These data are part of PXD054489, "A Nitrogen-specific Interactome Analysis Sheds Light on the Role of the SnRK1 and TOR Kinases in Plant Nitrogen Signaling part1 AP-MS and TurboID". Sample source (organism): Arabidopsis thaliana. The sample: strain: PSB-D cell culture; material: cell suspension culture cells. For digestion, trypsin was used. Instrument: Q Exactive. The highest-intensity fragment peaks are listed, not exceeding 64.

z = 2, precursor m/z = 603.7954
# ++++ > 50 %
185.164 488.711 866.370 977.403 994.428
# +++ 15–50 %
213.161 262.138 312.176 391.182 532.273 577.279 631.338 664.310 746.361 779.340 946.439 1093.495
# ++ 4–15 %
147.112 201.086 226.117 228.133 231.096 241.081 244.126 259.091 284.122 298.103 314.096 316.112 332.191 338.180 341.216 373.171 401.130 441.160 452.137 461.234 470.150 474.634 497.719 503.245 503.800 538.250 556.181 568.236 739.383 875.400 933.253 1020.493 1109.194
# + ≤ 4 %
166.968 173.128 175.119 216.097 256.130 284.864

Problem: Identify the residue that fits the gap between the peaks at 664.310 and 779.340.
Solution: Subtraction gives 115.030, which matches the residue mass of aspartate (D) (115.027).

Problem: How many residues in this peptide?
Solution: A total of 11 residues.

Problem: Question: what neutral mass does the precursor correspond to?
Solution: 1205.576 Da. Working: subtract the proton mass 1.00728 from the m/z, then multiply by 2.

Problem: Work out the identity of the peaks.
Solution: y1 +K (147.112), y2 +D (262.138), y3 +E (391.182), y5 +SV (577.279), y6 +S (664.310), y7 +D (779.340), y8 +S (866.370), y9 +Q (994.428), y9²⁺ (497.719), y10 +V (1093.495), b2 +LV (213.161), b3 +Q (341.216), y2-H2O (244.126), y3-H2O (373.171), y9-NH3 (977.403), y9-H2O²⁺ (488.711), y10-H2O²⁺ (538.250), a2 (185.164), internal QS (216.097), internal VQ (228.133)

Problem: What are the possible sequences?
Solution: LVQSDSSVEDK (0.99)
Looks chimeric with: EEAEDVAEANK [z=2] - b2 (259.091), y3 (332.191), y4 (461.234), y5 (532.273), y6 (631.338), y7 (746.361), y9 (946.439)